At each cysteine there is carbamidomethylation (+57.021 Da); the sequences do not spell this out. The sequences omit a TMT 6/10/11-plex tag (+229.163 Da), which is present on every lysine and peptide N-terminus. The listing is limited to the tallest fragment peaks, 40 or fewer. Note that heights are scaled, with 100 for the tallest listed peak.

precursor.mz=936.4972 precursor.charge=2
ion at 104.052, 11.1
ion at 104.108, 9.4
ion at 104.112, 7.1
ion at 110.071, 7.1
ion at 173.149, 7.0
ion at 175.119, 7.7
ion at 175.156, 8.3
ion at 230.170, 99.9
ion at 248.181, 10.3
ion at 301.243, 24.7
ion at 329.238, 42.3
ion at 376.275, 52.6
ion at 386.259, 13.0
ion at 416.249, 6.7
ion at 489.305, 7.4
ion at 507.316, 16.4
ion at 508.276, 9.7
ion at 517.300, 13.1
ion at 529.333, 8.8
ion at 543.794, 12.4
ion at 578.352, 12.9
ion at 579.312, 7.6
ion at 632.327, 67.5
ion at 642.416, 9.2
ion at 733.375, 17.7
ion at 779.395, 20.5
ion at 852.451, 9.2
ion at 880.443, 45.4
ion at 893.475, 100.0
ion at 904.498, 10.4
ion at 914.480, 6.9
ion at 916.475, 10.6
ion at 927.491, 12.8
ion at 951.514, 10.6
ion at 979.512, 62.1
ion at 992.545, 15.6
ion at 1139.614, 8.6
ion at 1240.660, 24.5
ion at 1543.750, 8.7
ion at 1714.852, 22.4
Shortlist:
1. VGMDTFVPW(+31.99)AMK	high
Modified residues: dioxidation on W9
Monoisotopic mass: 1870.9727 Da
Mass error: +3.8 ppm
Matched intensity: 81%
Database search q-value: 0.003
Source protein: Amino acid ABC transporter substrate-binding protein (DQK91_17565, A0A6P1ZCS0)
Residues: 50-61
Species: Oceanidesulfovibrio marinus
Measured neutral mass: 1870.980 Da
Order not shown by the fragments: P8-W9
Matched peaks: 104.052 immonium M, 230.170 intact tag, 301.243 a(1), 329.238 b(1), 376.275 y(1), 386.259 b(2), 489.305 a(3), 507.316 y(2), 517.300 b(3), 578.352 y(3), 632.327 b(4), 733.375 b(5), 779.395 y(4)-17, 852.451 a(6), 880.443 b(6), 893.475 y(5), 927.491 p-18^2+, 951.514 a(7), 979.512 b(7), 992.545 y(6), 1139.614 y(7), 1240.660 y(8), 1543.750 y(11)

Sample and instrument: Species: Oceanidesulfovibrio marinus. Conditions of this sample: run type: fraction series; strain: CS1; material: cells. For digestion, trypsin was used. Which instrument and fragmentation? Q Exactive Plus and HCD.